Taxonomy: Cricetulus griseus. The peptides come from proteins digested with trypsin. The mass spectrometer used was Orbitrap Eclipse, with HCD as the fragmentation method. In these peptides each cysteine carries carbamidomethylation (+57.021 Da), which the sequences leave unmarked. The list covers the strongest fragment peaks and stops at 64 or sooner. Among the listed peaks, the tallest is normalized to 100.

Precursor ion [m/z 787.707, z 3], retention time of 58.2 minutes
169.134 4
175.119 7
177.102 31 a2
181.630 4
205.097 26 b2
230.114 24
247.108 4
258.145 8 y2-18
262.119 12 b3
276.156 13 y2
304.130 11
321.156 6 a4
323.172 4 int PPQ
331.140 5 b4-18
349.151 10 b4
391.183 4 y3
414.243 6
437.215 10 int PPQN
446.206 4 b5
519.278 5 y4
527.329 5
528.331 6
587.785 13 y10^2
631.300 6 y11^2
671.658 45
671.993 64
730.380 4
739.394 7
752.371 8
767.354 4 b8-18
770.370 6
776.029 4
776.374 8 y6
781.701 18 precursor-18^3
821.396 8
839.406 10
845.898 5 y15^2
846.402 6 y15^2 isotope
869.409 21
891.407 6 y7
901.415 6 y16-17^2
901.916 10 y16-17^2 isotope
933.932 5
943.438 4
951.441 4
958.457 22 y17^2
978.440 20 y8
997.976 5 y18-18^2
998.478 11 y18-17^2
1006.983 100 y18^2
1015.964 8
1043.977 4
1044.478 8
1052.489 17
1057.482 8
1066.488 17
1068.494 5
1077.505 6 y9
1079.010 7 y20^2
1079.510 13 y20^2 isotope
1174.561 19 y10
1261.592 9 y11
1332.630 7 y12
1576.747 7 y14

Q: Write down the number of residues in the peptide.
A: It contains 22 residues.

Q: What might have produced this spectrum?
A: GFGSPPQNPFASPVSDEQKDEK 99%

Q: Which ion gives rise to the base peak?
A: The ion at m/z 1006.983 is y18^2, corresponding to the last 18 residues (PPQNPFASPVSDEQKDEK), charge 2+.

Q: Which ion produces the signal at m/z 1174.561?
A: m/z 1174.561 corresponds to y10, i.e. the last 10 residues (PVSDEQKDEK), charge 1+.